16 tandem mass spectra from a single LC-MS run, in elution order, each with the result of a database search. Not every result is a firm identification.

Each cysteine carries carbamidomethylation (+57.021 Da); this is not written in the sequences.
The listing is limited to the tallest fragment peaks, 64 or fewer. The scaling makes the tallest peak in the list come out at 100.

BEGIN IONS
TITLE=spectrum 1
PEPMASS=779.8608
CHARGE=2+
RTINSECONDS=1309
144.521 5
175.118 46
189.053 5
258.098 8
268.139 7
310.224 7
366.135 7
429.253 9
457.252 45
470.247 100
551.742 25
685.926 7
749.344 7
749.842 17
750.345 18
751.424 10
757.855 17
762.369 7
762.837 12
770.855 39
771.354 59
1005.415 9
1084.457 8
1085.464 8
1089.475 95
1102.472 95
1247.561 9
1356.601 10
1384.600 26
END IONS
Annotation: y(1) +R (175.118), y(4) +GTH (470.247), y(8) (1005.415), y(9) +P (1102.472), y(9)++ (551.742), b(4) (457.252), b(9) (1089.475), b(11) +GT (1247.561), b(12) +H (1384.600), y(9)-H2O (1084.457), y(9)-NH3 (1085.464), a(4) (429.253), a(12) (1356.601), precursor-H2O++ (770.855), precursor-NH3++ (771.354)
Putative IDs:
  ATQRPPYCDGTHR (confidence 90%)
Precursor error: -2.3 ppm
Intensity explained: 81%
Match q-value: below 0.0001

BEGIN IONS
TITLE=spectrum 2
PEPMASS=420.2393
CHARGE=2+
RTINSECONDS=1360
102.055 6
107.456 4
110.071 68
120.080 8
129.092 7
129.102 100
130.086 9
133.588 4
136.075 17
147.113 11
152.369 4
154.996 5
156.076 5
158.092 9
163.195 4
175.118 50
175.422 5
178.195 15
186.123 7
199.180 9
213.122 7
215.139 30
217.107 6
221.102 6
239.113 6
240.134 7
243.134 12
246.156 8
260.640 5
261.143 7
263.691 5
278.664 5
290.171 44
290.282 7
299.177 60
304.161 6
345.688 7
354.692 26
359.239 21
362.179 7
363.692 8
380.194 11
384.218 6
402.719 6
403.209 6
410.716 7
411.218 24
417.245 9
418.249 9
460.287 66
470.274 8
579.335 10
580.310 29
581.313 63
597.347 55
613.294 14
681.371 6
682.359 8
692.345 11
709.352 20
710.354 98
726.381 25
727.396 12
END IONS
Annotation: y(1) +R (175.118), y(2) +A (246.156), y(3) +L (359.239), y(4) +T (460.287), y(5) +H (597.347), y(5)++ (299.177), b(2) +LE (243.134), b(3) +H (380.194), y(1)-NH3 (158.092), y(5)-H2O (579.335), y(5)-H2O++ (290.171), y(6)-H2O++ (354.692), b(3)-H2O (362.179), a(2) (215.139), int HT-H2O (221.102), int HT (239.113), immonium E (102.055), immonium H (110.071)
Putative IDs:
  LEHTLAR (confidence 99%)
Precursor error: -2.4 ppm
Intensity explained: 43%
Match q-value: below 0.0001

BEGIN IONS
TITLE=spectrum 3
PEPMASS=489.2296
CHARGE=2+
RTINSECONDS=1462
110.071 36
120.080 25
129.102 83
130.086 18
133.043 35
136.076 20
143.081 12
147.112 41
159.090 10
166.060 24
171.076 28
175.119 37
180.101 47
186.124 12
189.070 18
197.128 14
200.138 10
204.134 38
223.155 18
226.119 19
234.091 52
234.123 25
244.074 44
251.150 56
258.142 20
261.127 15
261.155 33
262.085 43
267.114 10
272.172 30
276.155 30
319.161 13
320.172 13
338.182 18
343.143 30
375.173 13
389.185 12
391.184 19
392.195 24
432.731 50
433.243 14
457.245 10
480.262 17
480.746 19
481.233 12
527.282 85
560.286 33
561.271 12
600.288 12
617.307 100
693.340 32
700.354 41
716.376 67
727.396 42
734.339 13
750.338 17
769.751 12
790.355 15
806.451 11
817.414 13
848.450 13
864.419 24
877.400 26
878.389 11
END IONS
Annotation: y(1) +K (147.112), y(2) +N (261.155), y(3) +M (392.195), y(5) +PA (560.286), y(6) +G (617.307), y(7) +V (716.376), b(2) +CT (262.085), y(1)-H2O (129.102), y(1)-NH3 (130.086), y(3)-NH3 (375.173), b(2)-H2O (244.074), b(3)-H2O (343.143), a(1) (133.043), a(2) (234.091), int GPA (226.119)
Putative IDs:
  CTVGPAMNK (confidence 99%)
Precursor error: -2.4 ppm
Intensity explained: 36%
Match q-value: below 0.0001

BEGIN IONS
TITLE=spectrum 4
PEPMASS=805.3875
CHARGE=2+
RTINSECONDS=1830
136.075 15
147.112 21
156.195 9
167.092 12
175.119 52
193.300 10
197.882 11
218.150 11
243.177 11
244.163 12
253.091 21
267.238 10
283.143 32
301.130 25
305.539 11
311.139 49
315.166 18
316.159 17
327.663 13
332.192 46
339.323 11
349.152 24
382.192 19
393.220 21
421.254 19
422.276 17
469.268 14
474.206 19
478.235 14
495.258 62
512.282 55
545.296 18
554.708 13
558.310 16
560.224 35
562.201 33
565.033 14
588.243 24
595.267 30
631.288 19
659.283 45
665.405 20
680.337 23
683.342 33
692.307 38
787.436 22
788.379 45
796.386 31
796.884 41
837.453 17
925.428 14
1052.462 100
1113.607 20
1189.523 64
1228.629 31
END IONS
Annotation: y(1) +R (175.119), y(3) +AF (393.220), y(6) +ATD (680.337), y(10) (1052.462), y(11) +H (1189.523), y(11)++ (595.267), y(13)++ +GH (692.307), b(4) (421.254), b(5) +H (558.310), precursor-H2O++ (796.386), precursor-NH3++ (796.884)
Putative IDs:
  LIGHHGAEDATDAFR (confidence 90%)
Precursor error: -2.5 ppm
Intensity explained: 30%
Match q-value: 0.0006

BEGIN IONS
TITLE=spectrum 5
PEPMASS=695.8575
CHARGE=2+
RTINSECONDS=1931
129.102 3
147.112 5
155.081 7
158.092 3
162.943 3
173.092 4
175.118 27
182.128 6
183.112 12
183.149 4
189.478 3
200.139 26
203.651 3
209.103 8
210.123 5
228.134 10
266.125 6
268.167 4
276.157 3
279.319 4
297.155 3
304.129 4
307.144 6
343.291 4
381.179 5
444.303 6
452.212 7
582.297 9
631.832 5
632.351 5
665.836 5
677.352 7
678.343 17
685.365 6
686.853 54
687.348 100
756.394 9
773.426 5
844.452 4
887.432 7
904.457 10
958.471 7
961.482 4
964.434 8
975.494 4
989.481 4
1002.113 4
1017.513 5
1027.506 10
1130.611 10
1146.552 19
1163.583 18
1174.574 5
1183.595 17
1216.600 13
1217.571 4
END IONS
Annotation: y(1) +R (175.118), y(3) +IR (444.303), y(6) +AEE (773.426), y(7) +M (904.457), y(8) +A (975.494), y(10) +ST (1163.583), y(10)++ (582.297), y(11)++ +V (631.832), b(2) +QV (228.134), b(11) (1216.600), y(1)-NH3 (158.092), y(5)-NH3 (685.365), y(6)-NH3 (756.394), y(7)-NH3 (887.432), y(8)-NH3 (958.471), y(10)-NH3 (1146.552), b(2)-H2O (210.123), b(3)-H2O (297.155), a(2) (200.139), precursor-H2O++ (686.853), precursor-NH3++ (687.348), int TA-H2O (155.081), int TA (173.092)
Putative IDs:
  QVSTAMAEEIRR (confidence 99%)
Precursor error: -2.2 ppm
Intensity explained: 64%
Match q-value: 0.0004

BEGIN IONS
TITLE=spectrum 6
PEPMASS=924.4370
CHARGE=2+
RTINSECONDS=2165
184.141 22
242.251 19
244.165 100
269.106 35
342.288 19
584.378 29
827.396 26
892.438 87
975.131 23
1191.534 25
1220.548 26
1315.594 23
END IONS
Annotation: y(2) +PK (244.165), b(7) (827.396), precursor-CH4SO++ (892.438)
Putative IDs:
  KLMHMADTIEEGTM(+15.99)PK (confidence 30%)
  KLMHM(+15.99)ADTIEEGTMPK (confidence 15%)
  KLM(+15.99)HMADTIEEGTMPK (confidence 15%)
The fragments leave the site open.

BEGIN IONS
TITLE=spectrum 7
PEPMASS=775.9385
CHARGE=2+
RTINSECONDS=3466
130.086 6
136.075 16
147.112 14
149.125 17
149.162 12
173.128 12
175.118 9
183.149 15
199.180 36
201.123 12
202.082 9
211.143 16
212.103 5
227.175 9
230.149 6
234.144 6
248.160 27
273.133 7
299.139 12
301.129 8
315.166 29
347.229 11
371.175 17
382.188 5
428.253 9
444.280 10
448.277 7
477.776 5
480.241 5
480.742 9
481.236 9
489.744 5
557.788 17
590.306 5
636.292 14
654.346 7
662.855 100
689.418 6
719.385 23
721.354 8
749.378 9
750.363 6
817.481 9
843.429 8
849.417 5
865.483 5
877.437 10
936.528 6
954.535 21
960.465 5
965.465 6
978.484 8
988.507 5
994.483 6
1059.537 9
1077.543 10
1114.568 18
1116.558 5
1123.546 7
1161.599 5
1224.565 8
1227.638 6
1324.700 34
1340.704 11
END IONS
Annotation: y(1) +K (147.112), y(2) +T (248.160), y(3) +V (347.229), y(4) +T (448.277), y(6) +LQ (689.418), y(7) +Q (817.481), y(8) +H (954.535), y(8)++ (477.776), y(9) +C (1114.568), y(9)++ (557.788), y(10) +L (1227.638), y(11) +P (1324.700), y(11)++ (662.855), b(2) +LI (227.175), y(1)-NH3 (130.086), y(2)-H2O (230.149), y(8)-H2O (936.528), y(11)-NH3++ (654.346), a(2) (199.180), int TV-CO (173.128), int IP-CO (183.149), int TV (201.123), int IP (211.143), int PLC (371.175), int PLCHQ (636.292), int PLCHQL (749.378)
Putative IDs:
  LIPLCHQLQTVTK (confidence 99%)
Precursor error: -1.7 ppm
Intensity explained: 57%
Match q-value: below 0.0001

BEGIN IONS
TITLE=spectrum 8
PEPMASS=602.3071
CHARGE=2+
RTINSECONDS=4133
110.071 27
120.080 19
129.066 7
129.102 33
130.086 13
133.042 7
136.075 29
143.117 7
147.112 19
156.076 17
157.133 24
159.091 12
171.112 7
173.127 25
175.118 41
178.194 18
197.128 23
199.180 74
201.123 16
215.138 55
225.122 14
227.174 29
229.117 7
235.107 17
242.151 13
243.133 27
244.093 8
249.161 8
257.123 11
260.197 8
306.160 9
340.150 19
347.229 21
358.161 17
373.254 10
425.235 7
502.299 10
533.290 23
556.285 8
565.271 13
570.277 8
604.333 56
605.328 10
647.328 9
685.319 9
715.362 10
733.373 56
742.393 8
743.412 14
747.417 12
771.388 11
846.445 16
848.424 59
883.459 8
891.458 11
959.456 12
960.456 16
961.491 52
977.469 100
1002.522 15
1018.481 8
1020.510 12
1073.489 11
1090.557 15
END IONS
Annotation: y(1) +K (147.112), y(2) +L (260.197), y(3) +S (347.229), y(5) +AD (533.290), y(6) +A (604.333), y(7) +E (733.373), y(8) +L (846.445), y(9) +D (961.491), b(2) +EL (243.133), b(3) +D (358.161), y(1)-H2O (129.102), y(1)-NH3 (130.086), y(7)-H2O (715.362), b(2)-H2O (225.122), b(3)-H2O (340.150), a(2) (215.138)
Putative IDs:
  ELDLEAADSLK (confidence 99%)
Precursor error: -2.8 ppm
Intensity explained: 34%
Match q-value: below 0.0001

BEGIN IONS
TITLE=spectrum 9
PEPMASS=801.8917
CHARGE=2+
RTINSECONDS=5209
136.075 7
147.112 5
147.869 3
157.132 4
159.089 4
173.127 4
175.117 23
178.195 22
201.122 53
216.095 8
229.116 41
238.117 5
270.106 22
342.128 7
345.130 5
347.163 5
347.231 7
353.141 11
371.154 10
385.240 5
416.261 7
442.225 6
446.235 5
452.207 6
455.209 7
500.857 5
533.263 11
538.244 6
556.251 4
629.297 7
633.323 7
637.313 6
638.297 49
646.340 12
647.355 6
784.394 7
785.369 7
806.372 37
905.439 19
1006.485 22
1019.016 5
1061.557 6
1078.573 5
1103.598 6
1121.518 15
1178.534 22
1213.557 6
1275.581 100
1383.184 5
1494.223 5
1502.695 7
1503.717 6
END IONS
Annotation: y(1) +R (175.117), y(3) +GD (347.163), y(4) +V (446.235), y(5) +S (533.263), y(6) +L (646.340), y(7) +C (806.372), y(8) +V (905.439), y(9) +T (1006.485), y(10) +D (1121.518), y(11) +G (1178.534), y(12) +P (1275.581), y(12)++ (638.297), b(2) +DL (229.116), y(12)-H2O++ (629.297), a(2) (201.122), int PGD (270.106), int PGDT (371.154)
Putative IDs:
  DLVPGDTVCLSVGDR (confidence 99%)
Precursor error: -1.9 ppm
Intensity explained: 67%
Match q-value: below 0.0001

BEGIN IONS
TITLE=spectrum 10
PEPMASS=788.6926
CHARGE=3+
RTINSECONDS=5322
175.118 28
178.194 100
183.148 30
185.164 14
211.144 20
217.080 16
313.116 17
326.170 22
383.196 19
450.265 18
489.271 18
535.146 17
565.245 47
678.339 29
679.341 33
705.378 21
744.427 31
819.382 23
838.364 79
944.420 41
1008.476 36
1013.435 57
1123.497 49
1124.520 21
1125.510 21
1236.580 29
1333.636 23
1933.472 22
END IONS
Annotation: y(5) (565.245), y(6) +L (678.339), y(7) +C (838.364), y(9) +GI (1008.476), y(10) +D (1123.497), y(11) +L (1236.580), y(12) +P (1333.636), b(10) (944.420), b(11)-H2O (1013.435), int PL-CO (183.148), int PL (211.144), int PLD (326.170), int PLDG (383.196)
Putative IDs:
  APVSVSCGGESPLDGICLSESDK (confidence 90%)
Precursor error: -2.6 ppm
Intensity explained: 55%
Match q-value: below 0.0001

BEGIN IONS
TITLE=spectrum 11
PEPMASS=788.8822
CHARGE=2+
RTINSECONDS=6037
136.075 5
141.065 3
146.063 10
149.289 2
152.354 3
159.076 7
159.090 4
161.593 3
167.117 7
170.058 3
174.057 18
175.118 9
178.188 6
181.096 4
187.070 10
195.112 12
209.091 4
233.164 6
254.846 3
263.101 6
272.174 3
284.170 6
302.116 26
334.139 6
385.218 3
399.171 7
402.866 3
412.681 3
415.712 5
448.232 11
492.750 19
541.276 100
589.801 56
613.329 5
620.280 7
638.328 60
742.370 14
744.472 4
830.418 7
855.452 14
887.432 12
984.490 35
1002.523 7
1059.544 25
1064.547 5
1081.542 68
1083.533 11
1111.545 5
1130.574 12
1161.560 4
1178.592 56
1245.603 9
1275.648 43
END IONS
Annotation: y(1) +R (175.118), y(3) +CL (448.232), y(5) +GD (620.280), y(7) +PL (830.418), y(7)++ (415.712), y(8) +G (887.432), y(9) +P (984.490), y(9)++ (492.750), y(10) +P (1081.542), y(10)++ (541.276), y(11) +P (1178.592), y(11)++ (589.801), y(12) +P (1275.648), y(12)++ (638.328), b(1) +(+42.01)-M (174.057), b(2) +Q (302.116), b(3) +P (399.171), y(11)-NH3 (1161.560), a(1) (146.063), int PP-CO (167.117), int PP (195.112)
Putative IDs:
  (+42.01)-MQPPPPGPLGDCLR (confidence 99%)
Precursor error: -2.5 ppm
Intensity explained: 74%
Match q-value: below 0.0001
Looks chimeric with: GEFDAGFIEDLTHK, charge 2, m/z 789.87; its peaks: b(2) (187.070), y(2) (284.170), b(3) (334.139), y(3) (385.218), y(5) (613.329), y(6) (742.370), y(7) (855.452), y(8) (1002.523), y(9) (1059.544), y(10) (1130.574), y(11) (1245.603)

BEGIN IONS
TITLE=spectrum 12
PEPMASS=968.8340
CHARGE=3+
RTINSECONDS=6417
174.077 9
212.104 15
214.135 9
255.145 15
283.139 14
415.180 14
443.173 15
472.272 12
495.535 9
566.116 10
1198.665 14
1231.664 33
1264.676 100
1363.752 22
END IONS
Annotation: y(11) (1264.676), y(12) +V (1363.752), y(23)++ (1231.664), b(3) +GPG (212.104), b(4) +A (283.139), b(5) +C (443.173), a(4) (255.145)
Putative IDs:
  GPGACPQVEGLAGPHLVPVGWESHLALR (confidence 60%)

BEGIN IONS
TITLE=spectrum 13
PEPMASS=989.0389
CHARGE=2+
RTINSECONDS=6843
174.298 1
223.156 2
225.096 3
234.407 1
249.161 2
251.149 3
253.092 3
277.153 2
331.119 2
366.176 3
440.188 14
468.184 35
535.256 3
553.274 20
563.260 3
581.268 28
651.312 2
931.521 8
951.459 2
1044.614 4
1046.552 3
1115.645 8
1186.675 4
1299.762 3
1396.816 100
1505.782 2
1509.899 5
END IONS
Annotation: y(9) (931.521), y(10) +L (1044.614), y(11) +A (1115.645), y(12) +A (1186.675), y(13) +L (1299.762), y(14) +P (1396.816), y(15) +I (1509.899), b(4) (468.184), b(5) +I (581.268), b(5)-H2O (563.260), a(4) (440.188), a(5) (553.274), int HI-CO (223.156), int DH-CO (225.096), int HI (251.149), int DH (253.092), int DHI (366.176)
Putative IDs:
  SQDHIPLAALPLLATSSSR (confidence 90%)
Precursor error: -3.0 ppm
Intensity explained: 92%
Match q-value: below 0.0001

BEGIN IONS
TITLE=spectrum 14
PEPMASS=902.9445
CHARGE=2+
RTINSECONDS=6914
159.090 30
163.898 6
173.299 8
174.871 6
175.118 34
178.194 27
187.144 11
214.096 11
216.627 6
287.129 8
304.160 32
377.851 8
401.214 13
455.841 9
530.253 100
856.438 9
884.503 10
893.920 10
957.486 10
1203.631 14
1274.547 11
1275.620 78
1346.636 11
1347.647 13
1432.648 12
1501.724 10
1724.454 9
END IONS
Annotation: y(1) +R (175.118), y(2) +E (304.160), y(4) +PE (530.253), b(3) +TLW (401.214), b(10) (1275.620), b(12) +PE (1501.724), y(2)-NH3 (287.129), y(10)-NH3 (1274.547), a(2) (187.144), immonium W (159.090)
Putative IDs:
  TLWLFDIDRDPEER (confidence 90%)
Precursor error: -2.6 ppm
Intensity explained: 65%
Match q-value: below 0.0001

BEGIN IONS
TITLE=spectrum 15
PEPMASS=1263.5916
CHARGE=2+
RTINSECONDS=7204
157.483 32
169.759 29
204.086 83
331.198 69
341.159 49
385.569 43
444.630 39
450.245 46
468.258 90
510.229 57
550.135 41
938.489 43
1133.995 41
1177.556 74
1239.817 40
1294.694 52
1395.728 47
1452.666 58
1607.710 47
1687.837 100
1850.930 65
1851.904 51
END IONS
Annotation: y(3) +SPK (331.198), y(4) +H (468.258), y(8) (938.489), y(11) +IDK (1294.694), y(12) +T (1395.728), y(14) +YE (1687.837), y(15) +Y (1850.930), y(19)++ (1177.556), y(4)-H2O (450.245), int GPW (341.159)
Putative IDs:
  GDGPWYYYETIDKELIDHSPK (confidence 90%)
Precursor error: -2.5 ppm
Intensity explained: 53%
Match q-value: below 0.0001

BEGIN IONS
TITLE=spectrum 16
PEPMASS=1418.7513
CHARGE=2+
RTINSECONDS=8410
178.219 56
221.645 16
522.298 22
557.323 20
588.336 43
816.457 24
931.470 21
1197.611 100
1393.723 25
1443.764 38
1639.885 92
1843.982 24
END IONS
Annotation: y(6) (588.336), y(8) +EV (816.457), y(9) +D (931.470), y(15) (1443.764), y(17) +PV (1639.885), y(19) +GF (1843.982), b(5) (557.323), b(11) (1197.611), b(13) +PV (1393.723)
Putative IDs:
  KLDSLTTSFGFPVGAATLVDEVGVDVAK (confidence 90%)
Precursor error: -0.9 ppm
Intensity explained: 81%
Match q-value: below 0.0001

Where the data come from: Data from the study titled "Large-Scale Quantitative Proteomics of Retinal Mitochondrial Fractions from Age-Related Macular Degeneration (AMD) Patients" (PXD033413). The sample analysed here came from Homo sapiens. The sample: material: retinal pigment epithelium, organelle-enriched fraction; clinical group: early AMD (Minnesota Grading System stage 2). Digestion was done with trypsin. Instrument | Orbitrap Fusion Lumos.